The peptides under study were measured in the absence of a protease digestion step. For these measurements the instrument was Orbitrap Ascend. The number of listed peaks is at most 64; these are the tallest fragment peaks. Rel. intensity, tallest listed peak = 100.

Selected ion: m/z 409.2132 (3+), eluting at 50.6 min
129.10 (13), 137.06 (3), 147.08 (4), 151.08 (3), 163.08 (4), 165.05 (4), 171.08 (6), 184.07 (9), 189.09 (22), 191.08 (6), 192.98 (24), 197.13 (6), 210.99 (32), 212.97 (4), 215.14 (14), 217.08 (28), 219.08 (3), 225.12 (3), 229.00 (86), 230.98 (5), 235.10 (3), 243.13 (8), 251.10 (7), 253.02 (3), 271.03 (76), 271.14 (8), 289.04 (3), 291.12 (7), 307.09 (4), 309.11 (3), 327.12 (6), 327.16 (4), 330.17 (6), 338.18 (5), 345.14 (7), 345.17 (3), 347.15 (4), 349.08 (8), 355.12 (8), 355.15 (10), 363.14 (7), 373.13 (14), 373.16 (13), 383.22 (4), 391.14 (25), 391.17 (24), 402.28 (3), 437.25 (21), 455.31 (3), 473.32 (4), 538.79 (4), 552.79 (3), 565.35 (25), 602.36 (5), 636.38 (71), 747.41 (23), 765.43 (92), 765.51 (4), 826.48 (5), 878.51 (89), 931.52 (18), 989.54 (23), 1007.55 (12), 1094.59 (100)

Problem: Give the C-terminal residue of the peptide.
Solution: Y, that is, tyrosine.

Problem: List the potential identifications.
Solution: MSEIEAKVRY, probability 0.99

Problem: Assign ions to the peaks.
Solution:
189.09  int(SE-28)
191.08  a2
215.14  int(EI-28)
217.08  int(SE)
219.08  b2
225.12  int(EI-18)
243.13  int(EI)
330.17  int(SEI)
338.18  y2
383.22  y6^2+
437.25  y3
455.31  int(AKVR)
538.79  y9-18^2+
565.35  y4
636.38  y5
747.41  y6-18
765.43  y6
878.51  y7
989.54  y8-18
1007.55  y8
1094.59  y9

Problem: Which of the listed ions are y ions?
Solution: y2, y3, y4, y5, y6, y7, y8 and y9.

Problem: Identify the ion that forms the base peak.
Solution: The identity of the m/z 1094.59 peak is y9: the last 9 residues (SEIEAKVRY), charge 1+.

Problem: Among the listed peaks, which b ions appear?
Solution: b2.